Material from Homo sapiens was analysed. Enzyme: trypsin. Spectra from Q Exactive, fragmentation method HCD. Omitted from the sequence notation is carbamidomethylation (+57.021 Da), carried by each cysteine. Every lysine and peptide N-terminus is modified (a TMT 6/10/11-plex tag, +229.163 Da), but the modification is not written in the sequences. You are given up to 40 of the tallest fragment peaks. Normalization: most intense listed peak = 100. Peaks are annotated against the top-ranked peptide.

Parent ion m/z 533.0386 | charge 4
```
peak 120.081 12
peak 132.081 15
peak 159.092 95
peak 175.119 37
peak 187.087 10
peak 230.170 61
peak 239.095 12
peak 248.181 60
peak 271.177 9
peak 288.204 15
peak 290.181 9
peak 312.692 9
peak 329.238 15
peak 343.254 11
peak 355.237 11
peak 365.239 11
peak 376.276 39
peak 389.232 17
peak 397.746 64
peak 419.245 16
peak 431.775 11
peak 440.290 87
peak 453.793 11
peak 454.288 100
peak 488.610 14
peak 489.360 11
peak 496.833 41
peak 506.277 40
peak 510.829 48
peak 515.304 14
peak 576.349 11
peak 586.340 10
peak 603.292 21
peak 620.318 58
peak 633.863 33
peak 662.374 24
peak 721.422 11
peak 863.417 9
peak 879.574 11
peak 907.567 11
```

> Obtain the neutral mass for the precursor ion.
2128.125 Da, from (m/z − 1.00728) × 4.

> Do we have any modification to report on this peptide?
No, nothing to report.

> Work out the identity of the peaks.
175.119 is y1 +R, 288.204 is y2 +I, 419.245 is y3 +M, 506.277 is y4 +S, 620.318 is y5 +N, 863.417 is y7 +GW, 312.692 is b3++ +RTH, 397.746 is b5++ +LG, 907.567 is b6 +L, 454.288 is b6++, 510.829 is b7++ +I, 576.349 is b8++ +M, 633.863 is b9++ +D, 662.374 is b10++ +G, 271.177 is y2-NH3, 603.292 is y5-NH3, 389.232 is b5-NH3++, 879.574 is a6, 159.092 is imm. W, 230.170 is tag ion

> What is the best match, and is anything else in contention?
{"RTHLGLIMDGWNSMIR": "99%"}